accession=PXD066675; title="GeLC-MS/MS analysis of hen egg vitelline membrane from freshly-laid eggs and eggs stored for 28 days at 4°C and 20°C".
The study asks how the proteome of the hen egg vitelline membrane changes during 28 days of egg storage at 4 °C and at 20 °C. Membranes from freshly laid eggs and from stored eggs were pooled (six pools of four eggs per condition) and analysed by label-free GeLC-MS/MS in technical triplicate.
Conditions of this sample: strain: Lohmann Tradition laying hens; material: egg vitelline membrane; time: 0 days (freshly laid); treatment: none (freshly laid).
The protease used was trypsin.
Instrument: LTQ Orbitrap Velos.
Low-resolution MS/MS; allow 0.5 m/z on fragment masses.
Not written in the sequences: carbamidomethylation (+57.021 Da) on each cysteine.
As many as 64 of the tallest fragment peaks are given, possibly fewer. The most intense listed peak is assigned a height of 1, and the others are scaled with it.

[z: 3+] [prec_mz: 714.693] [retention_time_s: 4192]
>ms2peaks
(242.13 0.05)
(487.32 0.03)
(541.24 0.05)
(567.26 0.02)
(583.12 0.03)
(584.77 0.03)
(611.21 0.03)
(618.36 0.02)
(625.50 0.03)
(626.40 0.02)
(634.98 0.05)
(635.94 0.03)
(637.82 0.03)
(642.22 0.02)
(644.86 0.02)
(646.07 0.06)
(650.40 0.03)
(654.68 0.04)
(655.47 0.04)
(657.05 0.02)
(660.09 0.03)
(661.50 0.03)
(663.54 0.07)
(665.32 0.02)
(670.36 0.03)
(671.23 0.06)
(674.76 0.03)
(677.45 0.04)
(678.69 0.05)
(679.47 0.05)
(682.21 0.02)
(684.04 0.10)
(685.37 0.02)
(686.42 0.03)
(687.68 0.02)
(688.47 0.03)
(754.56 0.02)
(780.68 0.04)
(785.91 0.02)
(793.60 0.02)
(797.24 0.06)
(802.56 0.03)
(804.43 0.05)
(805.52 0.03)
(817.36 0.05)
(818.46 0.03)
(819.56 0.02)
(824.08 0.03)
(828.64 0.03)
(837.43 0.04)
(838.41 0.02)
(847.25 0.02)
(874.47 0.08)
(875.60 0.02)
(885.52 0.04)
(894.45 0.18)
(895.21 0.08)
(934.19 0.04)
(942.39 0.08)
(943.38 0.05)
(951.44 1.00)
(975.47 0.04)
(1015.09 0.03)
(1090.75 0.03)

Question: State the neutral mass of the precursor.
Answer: First m/z − 1.00728, then × 3: 2141.057 Da.

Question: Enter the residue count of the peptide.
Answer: Peptide length = 18 residues.

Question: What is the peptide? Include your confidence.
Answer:
* LQLNNLRAEDTGIYYCAK | 0.99

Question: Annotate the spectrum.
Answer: b2 = 242.13 | y4 = 541.24 | y6 = 817.36 | y14++ = 837.43 | y15++ = 894.45 | y16++ = 951.44 | y8 = 975.47 | y17++ = 1015.09

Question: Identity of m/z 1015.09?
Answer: Assignment for m/z 1015.09: y17++, i.e. the last 17 residues (QLNNLRAEDTGIYYCAK), charge 2+.